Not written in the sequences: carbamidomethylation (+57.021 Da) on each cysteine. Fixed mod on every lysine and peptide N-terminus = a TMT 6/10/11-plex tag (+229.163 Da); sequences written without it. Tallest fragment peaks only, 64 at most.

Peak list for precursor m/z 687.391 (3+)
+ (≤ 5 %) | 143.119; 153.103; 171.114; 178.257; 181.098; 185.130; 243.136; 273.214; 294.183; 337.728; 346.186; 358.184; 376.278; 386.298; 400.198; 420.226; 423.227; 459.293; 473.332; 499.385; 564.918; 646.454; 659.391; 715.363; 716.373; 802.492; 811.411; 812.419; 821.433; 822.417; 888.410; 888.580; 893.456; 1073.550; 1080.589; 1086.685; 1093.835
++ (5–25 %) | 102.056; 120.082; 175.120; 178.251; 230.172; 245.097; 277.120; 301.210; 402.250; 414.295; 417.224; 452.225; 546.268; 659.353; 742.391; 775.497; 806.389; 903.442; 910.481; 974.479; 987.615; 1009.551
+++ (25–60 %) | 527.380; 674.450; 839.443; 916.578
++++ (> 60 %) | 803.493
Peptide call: ALIFELAVAPM[Oxidation]LEAGNR, near certain
Elemental formula: C90[13C]4H155N22[15N]O26S; Theoretical neutral mass: 2059.1339 Da; Bond coverage: 15 of 16; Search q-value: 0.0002; From protein: Phenylalanine--tRNA ligase beta subunit (pheT, B8G0L9); Stretches of unproven order: G15-N16
Fragment ions: 175.120 y1, 346.186 y3, 417.224 y4, 546.268 y5, 659.353 y6, 806.389 y7, 903.442 y8, 452.225 y8^2, 974.479 y9, 1073.550 y10, 301.210 b1, 414.295 b2, 527.380 b3, 674.450 b4, 803.493 b5, 916.578 b6, 987.615 b7, 1086.685 b8, 400.198 y4-NH3, 742.391 y7-CH4SO, 839.443 y8-CH4SO, 420.226 y8-CH4SO^2, 910.481 y9-CH4SO, 1009.551 y10-CH4SO, 1080.589 y11-CH4SO, 273.214 a1, 386.298 a2, 499.385 a3, 646.454 a4, 775.497 a5, 888.580 a6, 143.119 int(AV-CO), 171.114 int(AV), 185.130 int(LA), 243.136 int(EL), 245.097 int(PM[Oxidation]), 277.120 int(FE), 358.184 int(PM[Oxidation]L), 102.056 E immonium, 120.082 F immonium, 230.172 cleaved tag

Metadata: The sample was sourced from Desulfitobacterium hafniense DCB-2. Proteins were digested with trypsin. Mass spectrometer: Orbitrap Fusion Lumos. Fragmentation method: HCD.